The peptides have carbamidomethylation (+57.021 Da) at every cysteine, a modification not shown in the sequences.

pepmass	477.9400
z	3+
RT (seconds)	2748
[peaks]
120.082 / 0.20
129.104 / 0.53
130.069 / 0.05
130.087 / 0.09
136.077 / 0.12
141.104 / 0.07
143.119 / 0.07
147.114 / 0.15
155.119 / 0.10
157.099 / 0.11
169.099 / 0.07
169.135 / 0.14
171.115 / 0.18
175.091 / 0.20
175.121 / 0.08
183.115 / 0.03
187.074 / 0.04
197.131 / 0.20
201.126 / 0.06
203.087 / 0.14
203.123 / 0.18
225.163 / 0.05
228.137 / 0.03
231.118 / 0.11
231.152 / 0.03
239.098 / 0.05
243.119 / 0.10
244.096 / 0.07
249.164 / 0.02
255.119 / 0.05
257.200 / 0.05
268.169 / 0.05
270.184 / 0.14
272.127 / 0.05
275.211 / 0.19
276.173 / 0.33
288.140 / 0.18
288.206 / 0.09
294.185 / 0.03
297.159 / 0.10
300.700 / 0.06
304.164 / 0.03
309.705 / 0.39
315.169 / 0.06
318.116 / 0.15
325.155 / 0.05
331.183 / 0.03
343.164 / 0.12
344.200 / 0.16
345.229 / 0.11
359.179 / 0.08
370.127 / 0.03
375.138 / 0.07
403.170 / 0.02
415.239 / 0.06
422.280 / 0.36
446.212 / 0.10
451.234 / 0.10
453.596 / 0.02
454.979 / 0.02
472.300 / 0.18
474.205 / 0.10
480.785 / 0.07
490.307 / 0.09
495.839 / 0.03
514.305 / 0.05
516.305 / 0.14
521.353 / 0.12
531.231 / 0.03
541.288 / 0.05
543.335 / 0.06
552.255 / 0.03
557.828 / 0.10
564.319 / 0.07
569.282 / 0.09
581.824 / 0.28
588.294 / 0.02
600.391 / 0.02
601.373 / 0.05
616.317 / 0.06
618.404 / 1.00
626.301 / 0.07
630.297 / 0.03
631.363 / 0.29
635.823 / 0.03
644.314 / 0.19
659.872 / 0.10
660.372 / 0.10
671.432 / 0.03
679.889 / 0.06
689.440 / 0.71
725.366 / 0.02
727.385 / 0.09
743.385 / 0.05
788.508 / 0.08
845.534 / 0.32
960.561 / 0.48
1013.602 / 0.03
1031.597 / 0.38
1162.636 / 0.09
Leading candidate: LGVMADGVAPVFKK
Certainty: confident, 99%
Also possible: none found
Precursor error: +1.8 ppm; Protein's organism: Homo sapiens; Measured neutral mass: 1430.798 Da
Ion assignments: 147.114: y1; 275.211: y2; 422.280: y3; 521.353: y4; 618.404: y5; 309.705: y5++; 689.440: y6; 788.508: y7; 845.534: y8; 960.561: y9; 480.785: y9++; 1031.597: y10; 516.305: y10++; 1162.636: y11; 581.824: y11++; 631.363: y12++; 659.872: y13++; 171.115: b2; 270.184: b3; 644.314: b7; 743.385: b8; 129.104: y1-H2O; 130.087: y1-NH3; 257.200: y2-H2O; 601.373: y5-NH3; 569.282: b6-H2O; 626.301: b7-H2O; 725.366: b8-H2O; 143.119: a2; 616.317: a7; 141.104: int AP-CO; 157.099: int GV; 169.099: int AP; 169.135: int PV-CO; 175.091: int MA-CO; 187.074: int AD; 197.131: int PV; 203.087: int MA; 203.123: int VM-CO; 228.137: int GVA; 231.118: int VM; 244.096: int ADG; 268.169: int VAP; 272.127: int DGV; 276.173: int FK; 288.140: int GVM; 318.116: int MAD; 343.164: int ADGV; 344.200: int PVF; 359.179: int GVMA; 375.138: int MADG; 415.239: int APVF; 472.300: int PVFK; 120.082: imm(F); 660.372: y13++ M+1

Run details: The sample comes from Homo sapiens. Fragmentation used: HCD.